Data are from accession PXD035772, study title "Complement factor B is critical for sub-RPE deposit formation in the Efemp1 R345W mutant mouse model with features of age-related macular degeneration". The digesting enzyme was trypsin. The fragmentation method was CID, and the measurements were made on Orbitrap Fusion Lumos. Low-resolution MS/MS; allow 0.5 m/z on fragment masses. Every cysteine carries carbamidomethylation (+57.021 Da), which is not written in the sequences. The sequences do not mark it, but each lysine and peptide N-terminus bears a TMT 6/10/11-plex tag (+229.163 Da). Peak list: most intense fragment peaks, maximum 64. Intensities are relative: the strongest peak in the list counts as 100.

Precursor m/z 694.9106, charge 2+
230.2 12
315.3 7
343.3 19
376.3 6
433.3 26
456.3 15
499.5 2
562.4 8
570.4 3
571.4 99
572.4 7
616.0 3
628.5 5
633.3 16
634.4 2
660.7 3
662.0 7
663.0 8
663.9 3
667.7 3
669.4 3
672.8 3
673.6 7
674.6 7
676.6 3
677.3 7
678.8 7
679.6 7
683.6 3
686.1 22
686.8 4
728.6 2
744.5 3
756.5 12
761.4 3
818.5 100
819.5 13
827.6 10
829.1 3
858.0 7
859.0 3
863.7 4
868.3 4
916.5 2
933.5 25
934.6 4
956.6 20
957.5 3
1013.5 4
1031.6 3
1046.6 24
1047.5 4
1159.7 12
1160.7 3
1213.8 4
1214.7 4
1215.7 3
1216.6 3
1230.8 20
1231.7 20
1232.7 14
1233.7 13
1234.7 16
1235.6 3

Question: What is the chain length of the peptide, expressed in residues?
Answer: 9 amino acid residues.

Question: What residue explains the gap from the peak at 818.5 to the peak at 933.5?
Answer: Gap: 115.0 | Match: aspartate (D) | Residue mass: 115.0

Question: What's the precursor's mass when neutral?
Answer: Applying (m/z − 1.00728) × 2 yields 1387.807 Da.

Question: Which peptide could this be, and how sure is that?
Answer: LLDGQAEGK
Confidence: 0.99

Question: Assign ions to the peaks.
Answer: a1 315.3, b1 343.3, y1 376.3, y2 433.3, b2 456.3, y3 562.4, b3 571.4, b3 isotope 572.4, b4 628.5, y4 633.3, y4 isotope 634.4, p-18^2+ 686.1, y5-17 744.5, b5 756.5, y5 761.4, y6 818.5, y6 isotope 819.5, b6 827.6, y7-17 916.5, y7 933.5, y7 isotope 934.6, b7 956.6, b7 isotope 957.5, b8 1013.5, y8 1046.6, y8 isotope 1047.5

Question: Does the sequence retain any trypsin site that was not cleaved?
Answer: No.

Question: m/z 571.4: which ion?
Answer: Identity of m/z 571.4: b3 - the first 3 residues (LLD), charge 1+.